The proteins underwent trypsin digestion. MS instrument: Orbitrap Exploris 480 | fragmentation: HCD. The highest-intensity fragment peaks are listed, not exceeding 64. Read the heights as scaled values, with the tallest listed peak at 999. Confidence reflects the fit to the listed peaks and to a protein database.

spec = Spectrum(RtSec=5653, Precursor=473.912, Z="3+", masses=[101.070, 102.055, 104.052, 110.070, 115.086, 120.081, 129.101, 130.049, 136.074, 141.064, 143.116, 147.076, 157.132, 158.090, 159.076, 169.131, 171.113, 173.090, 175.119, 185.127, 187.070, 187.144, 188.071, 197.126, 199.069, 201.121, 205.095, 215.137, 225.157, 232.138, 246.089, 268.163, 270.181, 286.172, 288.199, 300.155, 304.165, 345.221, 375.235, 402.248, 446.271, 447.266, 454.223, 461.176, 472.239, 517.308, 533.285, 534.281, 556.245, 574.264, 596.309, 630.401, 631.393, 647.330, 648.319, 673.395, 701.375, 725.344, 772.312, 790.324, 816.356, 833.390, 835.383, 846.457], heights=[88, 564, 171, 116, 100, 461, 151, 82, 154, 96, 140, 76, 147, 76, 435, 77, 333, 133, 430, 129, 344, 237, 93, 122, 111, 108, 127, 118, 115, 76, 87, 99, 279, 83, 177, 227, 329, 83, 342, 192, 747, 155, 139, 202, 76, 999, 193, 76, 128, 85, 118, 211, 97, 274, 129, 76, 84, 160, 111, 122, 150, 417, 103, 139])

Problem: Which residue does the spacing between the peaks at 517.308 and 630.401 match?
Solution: With a residue mass of 113.084, leucine or isoleucine (L/I) matches the gap of 113.093.

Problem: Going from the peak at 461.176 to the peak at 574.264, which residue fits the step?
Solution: The difference is 113.088, which corresponds to leucine or isoleucine (L/I), residue mass 113.084.

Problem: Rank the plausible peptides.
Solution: MNNTISELAASIR
Confidence: secure

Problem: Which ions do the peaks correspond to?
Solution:
y(1) +R 175.119
y(2) +I 288.199
y(3) +S 375.235
y(4) +A 446.271
y(5) +A 517.308
y(6) +L 630.401
y(8) +SE 846.457
b(2) +MN 246.089
b(4) +NT 461.176
b(5) +I 574.264
y(1)-NH3 158.090
b(5)-H2O 556.245
E immonium 102.055
M immonium 104.052

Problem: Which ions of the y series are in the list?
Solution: y1, y2, y3, y4, y5, y6 and y8.

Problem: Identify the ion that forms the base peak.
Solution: That peak, m/z 517.308, is y(5): the last 5 residues (AASIR), charge 1+.